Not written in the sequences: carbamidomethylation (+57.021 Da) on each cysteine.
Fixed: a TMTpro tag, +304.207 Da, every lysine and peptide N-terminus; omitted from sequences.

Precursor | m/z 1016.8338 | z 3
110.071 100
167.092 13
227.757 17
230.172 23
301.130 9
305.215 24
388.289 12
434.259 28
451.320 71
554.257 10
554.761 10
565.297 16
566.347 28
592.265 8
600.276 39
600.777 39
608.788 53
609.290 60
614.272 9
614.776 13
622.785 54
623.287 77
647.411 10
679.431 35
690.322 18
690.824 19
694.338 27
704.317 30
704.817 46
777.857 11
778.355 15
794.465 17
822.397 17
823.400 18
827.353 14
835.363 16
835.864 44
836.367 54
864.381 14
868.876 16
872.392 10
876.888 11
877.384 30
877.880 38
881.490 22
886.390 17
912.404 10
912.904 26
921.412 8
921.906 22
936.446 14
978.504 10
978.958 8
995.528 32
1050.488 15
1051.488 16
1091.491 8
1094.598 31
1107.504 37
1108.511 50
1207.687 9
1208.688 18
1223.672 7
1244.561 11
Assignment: EMEQNNGHYFDTAIVNSDLDK, high, 99%
Modified residues: only the fixed ones
Monoisotopic mass: 3047.4792 Da
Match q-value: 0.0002
Taxon: Homo sapiens
Explained peaks:
110.071 100 Imm-H
167.092 13 unknown
227.757 17 unknown
230.172 23 unknown
301.130 9 int HY
305.215 24 cleaved tag
388.289 12 unknown
434.259 28 b1
451.320 71 y1
554.257 10 unknown
554.761 10 unknown
565.297 16 b2
566.347 28 y2
592.265 8 unknown
600.276 39 unknown
600.777 39 unknown
608.788 53 unknown
609.290 60 unknown
614.272 9 b8-NH3^2+
614.776 13 b8-NH3^2+ iso1
622.785 54 b8^2+
623.287 77 b8^2+ iso1
647.411 10 unknown
679.431 35 y3
690.322 18 unknown
690.824 19 unknown
694.338 27 b3
704.317 30 b9^2+
704.817 46 b9^2+ iso1
777.857 11 b10^2+
778.355 15 b10^2+ iso1
794.465 17 y4
822.397 17 b4
823.400 18 unknown
827.353 14 unknown
835.363 16 b11^2+
835.864 44 unknown
836.367 54 unknown
864.381 14 unknown
868.876 16 unknown
872.392 10 unknown
876.888 11 b12-H2O^2+
877.384 30 b12-NH3^2+
877.880 38 b12-NH3^2+ iso1
881.490 22 y5
886.390 17 unknown
912.404 10 b13-H2O^2+
912.904 26 b13-NH3^2+
921.412 8 b13^2+
921.906 22 unknown
936.446 14 b5
978.504 10 y6-NH3
978.958 8 unknown
995.528 32 y6
1050.488 15 b6
1051.488 16 b6 iso1
1091.491 8 unknown
1094.598 31 y7
1107.504 37 b7
1108.511 50 b7 iso1
1207.687 9 y8
1208.688 18 unknown
1223.672 7 unknown
1244.561 11 b8

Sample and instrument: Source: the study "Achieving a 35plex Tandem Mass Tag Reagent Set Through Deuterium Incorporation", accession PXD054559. Sample species: Homo sapiens. The sample: material: cells. Protease used: trypsin. Dissociation method: HCD.